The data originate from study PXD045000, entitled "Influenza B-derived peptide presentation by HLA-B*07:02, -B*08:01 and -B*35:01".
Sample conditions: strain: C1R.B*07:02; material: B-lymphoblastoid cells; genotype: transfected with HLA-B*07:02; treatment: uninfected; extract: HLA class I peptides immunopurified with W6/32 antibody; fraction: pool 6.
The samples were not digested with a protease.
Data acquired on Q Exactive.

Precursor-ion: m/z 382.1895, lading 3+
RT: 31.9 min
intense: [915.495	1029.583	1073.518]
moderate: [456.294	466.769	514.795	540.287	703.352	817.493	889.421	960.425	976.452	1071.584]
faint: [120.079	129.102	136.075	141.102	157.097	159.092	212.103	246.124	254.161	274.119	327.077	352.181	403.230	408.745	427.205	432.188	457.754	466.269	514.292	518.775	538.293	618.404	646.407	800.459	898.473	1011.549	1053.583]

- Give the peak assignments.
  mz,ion
403.230,y3
540.287,y4
703.352,y5
352.181,y5^2
889.421,y6
976.452,y7
1073.518,y8
141.102,a2
136.075,imm(Y)
159.092,imm(W)

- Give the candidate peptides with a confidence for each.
  APSWYHRDL
Conf.: almost certain, 99%

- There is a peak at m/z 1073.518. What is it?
  m/z 1073.518 corresponds to y8, i.e. the last 8 residues (PSWYHRDL), charge 1+.

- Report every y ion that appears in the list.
  y3, y4, y5, y6, y7 and y8.